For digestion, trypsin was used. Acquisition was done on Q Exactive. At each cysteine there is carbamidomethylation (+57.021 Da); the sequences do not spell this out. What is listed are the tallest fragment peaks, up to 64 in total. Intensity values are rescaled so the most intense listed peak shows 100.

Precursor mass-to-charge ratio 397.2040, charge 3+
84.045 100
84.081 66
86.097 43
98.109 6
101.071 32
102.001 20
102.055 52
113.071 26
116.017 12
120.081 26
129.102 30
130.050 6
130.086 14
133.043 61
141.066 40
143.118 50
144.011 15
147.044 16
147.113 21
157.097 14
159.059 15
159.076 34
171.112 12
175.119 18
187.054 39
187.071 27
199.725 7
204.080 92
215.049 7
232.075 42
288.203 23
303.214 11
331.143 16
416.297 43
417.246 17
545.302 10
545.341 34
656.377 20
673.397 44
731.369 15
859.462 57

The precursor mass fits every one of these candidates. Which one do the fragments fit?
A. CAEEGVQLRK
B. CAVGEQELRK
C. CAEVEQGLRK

B, CAVGEQELRK.

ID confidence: 99%
Peaks accounted for: 84.05 -> imm. E-H2O, 84.08 -> imm. K-NH3, 86.10 -> imm. L/I, 101.07 -> imm. Q, 102.06 -> imm. E, 129.10 -> y1-H2O, 130.09 -> y1-NH3, 133.04 -> a1, 143.12 -> int. AV-CO, 147.11 -> y1, 157.10 -> int. VG, 159.08 -> int. GE-CO, 171.11 -> int. AV, 187.07 -> int. GE, 204.08 -> a2, 232.08 -> b2, 303.21 -> y2, 331.14 -> b3, 416.30 -> y3, 545.34 -> y4, 656.38 -> y5-NH3, 673.40 -> y5, 859.46 -> y7